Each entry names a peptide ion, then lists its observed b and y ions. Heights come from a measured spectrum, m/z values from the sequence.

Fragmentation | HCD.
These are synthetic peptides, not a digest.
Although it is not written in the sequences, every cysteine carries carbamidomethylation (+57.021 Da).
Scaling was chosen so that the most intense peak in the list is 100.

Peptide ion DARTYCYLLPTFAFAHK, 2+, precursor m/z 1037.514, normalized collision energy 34
147.113 (16%) = y(1)
284.172 (99%) = y(2)
343.172 (9%) = b(3)
355.209 (37%) = y(3)
502.277 (30%) = y(4)
522.234 (14%) = b(8)^2
573.314 (16%) = y(5)
578.776 (14%) = b(9)^2
627.303 (4%) = b(10)^2
720.383 (8%) = y(6)
767.314 (7%) = b(6)
786.879 (7%) = b(13)^2
918.483 (41%) = y(8)
930.377 (13%) = b(7)
964.462 (7%) = b(16)^2
980.001 (22%) = y(16)^2
1031.567 (7%) = y(9)
1043.462 (41%) = b(8)
1156.546 (100%) = b(9)
1572.752 (6%) = b(13)

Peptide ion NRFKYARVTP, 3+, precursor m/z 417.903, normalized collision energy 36
116.071 (100%) = y(1)
217.118 (15%) = y(2)
271.151 (52%) = b(2)
418.220 (21%) = b(3)
468.762 (57%) = b(7)^2
543.325 (67%) = y(5)
546.315 (55%) = b(4)
706.388 (39%) = y(6)

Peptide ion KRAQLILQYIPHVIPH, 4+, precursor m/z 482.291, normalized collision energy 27
156.077 (30%) = y(1)
242.653 (1%) = b(4)^2
253.130 (49%) = y(2)
285.203 (34%) = b(2)
299.195 (34%) = b(5)^2
301.674 (4%) = y(5)^2
350.200 (84%) = y(6)^2
355.737 (67%) = b(6)^2
356.240 (28%) = b(3)
366.214 (12%) = y(3)
368.538 (3%) = y(9)^3
406.233 (26%) = y(10)^3
406.742 (6%) = y(7)^2
412.279 (20%) = b(7)^2
443.927 (5%) = y(11)^3
465.282 (11%) = y(4)
476.309 (38%) = b(8)^2
481.622 (4%) = y(12)^3
484.299 (10%) = b(4)
487.961 (17%) = b(12)^3
488.274 (34%) = y(8)^2
520.984 (7%) = b(13)^3
552.303 (41%) = y(9)^2
557.840 (46%) = b(9)^2
558.679 (7%) = b(14)^3
597.383 (40%) = b(5)
600.021 (4%) = y(15)^3
602.341 (8%) = y(5)
608.846 (100%) = y(10)^2
614.382 (15%) = b(10)^2
665.388 (10%) = y(11)^2
699.394 (74%) = y(6)
710.467 (32%) = b(6)
731.438 (3%) = b(12)^2
780.972 (3%) = b(13)^2
812.478 (9%) = y(7)
823.551 (5%) = b(7)
837.514 (4%) = b(14)^2
975.541 (13%) = y(8)
1114.673 (2%) = b(9)

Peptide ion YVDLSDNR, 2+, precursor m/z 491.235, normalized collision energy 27
175.119 (1%) = y(1)
263.139 (17%) = b(2)
289.162 (13%) = y(2)
378.166 (12%) = b(3)
404.189 (2%) = y(3)
409.704 (1%) = y(7)^2
491.221 (19%) = y(4)
604.305 (17%) = y(5)
719.332 (100%) = y(6)
818.400 (11%) = y(7)

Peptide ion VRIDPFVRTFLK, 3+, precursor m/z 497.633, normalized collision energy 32
147.113 (25%) = y(1)
242.648 (1%) = b(4)^2
256.177 (4%) = b(2)
260.197 (5%) = y(2)
291.174 (1%) = b(5)^2
369.261 (1%) = b(3)
382.245 (1%) = y(6)^2
407.265 (1%) = y(3)
455.779 (1%) = y(7)^2
484.288 (100%) = b(4)
492.293 (9%) = b(8)^2
504.305 (61%) = y(8)^2
508.313 (2%) = y(4)
542.817 (17%) = b(9)^2
561.819 (1%) = y(9)^2
581.341 (8%) = b(5)
616.351 (50%) = b(10)^2
618.361 (2%) = y(10)^2
664.414 (5%) = y(5)
672.893 (37%) = b(11)^2
728.409 (5%) = b(6)
763.482 (9%) = y(6)
827.477 (2%) = b(7)
910.551 (6%) = y(7)
1007.604 (1%) = y(8)
1231.695 (1%) = b(10)

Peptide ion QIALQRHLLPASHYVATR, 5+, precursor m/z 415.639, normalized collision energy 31
175.119 (15%) = y(1)
242.150 (3%) = b(2)
276.167 (5%) = y(2)
313.187 (2%) = b(3)
334.510 (15%) = y(9)^3
347.204 (37%) = y(3)
355.719 (1%) = b(6)^2
373.701 (24%) = y(6)^2
417.217 (26%) = y(7)^2
424.248 (18%) = b(7)^2
446.272 (51%) = y(4)
452.735 (23%) = y(8)^2
480.791 (5%) = b(8)^2
501.262 (100%) = y(9)^2
550.306 (7%) = y(14)^3
557.804 (3%) = y(10)^2
588.001 (3%) = y(15)^3
609.336 (60%) = y(5)
611.680 (2%) = y(16)^3
710.431 (2%) = b(6)
746.394 (15%) = y(6)
833.426 (18%) = y(7)
847.490 (6%) = b(7)
904.464 (9%) = y(8)
1001.516 (2%) = y(9)

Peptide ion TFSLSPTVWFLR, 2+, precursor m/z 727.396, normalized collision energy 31
175.119 (5%) = y(1)
249.123 (29%) = b(2)
288.203 (2%) = y(2)
336.155 (20%) = b(3)
435.271 (5%) = y(3)
449.239 (1%) = b(4)
459.763 (7%) = y(7)^2
503.279 (2%) = y(8)^2
536.271 (3%) = b(5)
603.338 (1%) = y(10)^2
621.351 (12%) = y(4)
720.419 (5%) = y(5)
821.467 (6%) = y(6)
918.520 (100%) = y(7)
1005.552 (68%) = y(8)
1118.636 (20%) = y(9)
1205.668 (63%) = y(10)

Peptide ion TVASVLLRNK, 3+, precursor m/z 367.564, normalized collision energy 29
131.081 (11%) = y(2)^2
147.113 (7%) = y(1)
201.123 (23%) = b(2)
261.156 (2%) = y(2)
322.216 (19%) = y(5)^2
371.750 (21%) = y(6)^2
415.266 (31%) = y(7)^2
417.257 (15%) = y(3)
450.785 (34%) = y(8)^2
500.319 (1%) = y(9)^2
530.341 (68%) = y(4)
643.425 (100%) = y(5)
742.493 (28%) = y(6)
829.525 (22%) = y(7)
900.562 (2%) = y(8)

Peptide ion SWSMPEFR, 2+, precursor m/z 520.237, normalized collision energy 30
175.119 (4%) = y(1)
274.119 (30%) = b(2)
274.645 (4%) = y(4)^2
322.187 (12%) = y(2)
361.151 (10%) = b(3)
451.230 (1%) = y(3)
548.283 (41%) = y(4)
679.323 (15%) = y(5)
766.355 (100%) = y(6)
952.435 (1%) = y(7)

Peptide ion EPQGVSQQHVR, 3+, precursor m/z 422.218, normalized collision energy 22
175.119 (3%) = y(1)
206.127 (1%) = y(3)^2
227.103 (1%) = b(2)
270.156 (1%) = y(4)^2
274.187 (3%) = y(2)
334.185 (3%) = y(5)^2
355.161 (1%) = b(3)
377.701 (100%) = y(6)^2
411.246 (5%) = y(3)
427.236 (10%) = y(7)^2
455.746 (77%) = y(8)^2
519.776 (14%) = y(9)^2
539.305 (5%) = y(4)
568.302 (1%) = y(10)^2
667.363 (1%) = y(5)
754.395 (4%) = y(6)

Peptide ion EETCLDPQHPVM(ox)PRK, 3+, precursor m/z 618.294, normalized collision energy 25
259.092 (10%) = b(2)
360.140 (1%) = b(3)
372.215 (5%) = y(6)^2
400.267 (1%) = y(3)
440.745 (7%) = y(7)^2
504.774 (2%) = y(8)^2
520.171 (1%) = b(4)
547.302 (1%) = y(4)
553.300 (100%) = y(9)^2
604.256 (1%) = b(10)^2
610.814 (58%) = y(10)^2
633.255 (1%) = b(5)
667.356 (41%) = y(11)^2
743.423 (13%) = y(6)
747.371 (27%) = y(12)^2
748.282 (2%) = b(6)
797.895 (34%) = y(13)^2
853.885 (1%) = b(14)^2
862.416 (1%) = y(14)^2
880.482 (3%) = y(7)
973.393 (1%) = b(8)
1105.594 (1%) = y(9)

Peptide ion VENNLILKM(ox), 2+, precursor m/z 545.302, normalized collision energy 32
166.053 (41%) = y(1)
229.118 (46%) = b(2)
294.148 (100%) = y(2)
343.161 (8%) = b(3)
407.232 (61%) = y(3)
457.204 (10%) = b(4)
520.316 (42%) = y(4)
570.288 (15%) = b(5)
633.400 (17%) = y(5)
683.372 (3%) = b(6)
747.443 (12%) = y(6)
796.456 (2%) = b(7)
861.486 (32%) = y(7)
990.529 (15%) = y(8)

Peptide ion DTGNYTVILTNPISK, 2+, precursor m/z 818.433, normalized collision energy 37
147.113 (5%) = y(1)
217.082 (27%) = b(2)
234.145 (40%) = y(2)
274.103 (6%) = b(3)
347.229 (5%) = y(3)
388.146 (18%) = b(4)
444.282 (100%) = y(4)
551.210 (14%) = b(5)
558.325 (25%) = y(5)
652.257 (5%) = b(6)
659.372 (28%) = y(6)
772.456 (29%) = y(7)
885.540 (40%) = y(8)
984.609 (19%) = y(9)
1085.656 (18%) = y(10)
1248.720 (4%) = y(11)

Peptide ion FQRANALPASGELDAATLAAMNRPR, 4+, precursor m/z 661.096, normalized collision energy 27
175.119 (3%) = y(1)
276.134 (2%) = b(2)
309.161 (4%) = b(5)^2
310.176 (3%) = y(8)^3
344.680 (11%) = b(6)^2
401.222 (7%) = b(7)^2
432.235 (3%) = b(3)
449.748 (5%) = b(8)^2
485.267 (3%) = b(9)^2
515.285 (2%) = y(9)^2
528.783 (2%) = b(10)^2
550.803 (2%) = y(10)^2
586.322 (7%) = y(11)^2
614.316 (86%) = y(18)^3
617.315 (3%) = b(5)
643.835 (10%) = y(12)^2
652.011 (2%) = y(19)^3
688.353 (37%) = b(6)
700.377 (11%) = y(13)^2
764.899 (5%) = y(14)^2
771.389 (3%) = b(15)^2
793.409 (25%) = y(15)^2
801.437 (54%) = b(7)
836.925 (37%) = y(16)^2
872.444 (24%) = y(17)^2
920.970 (100%) = y(18)^2
969.526 (3%) = b(9)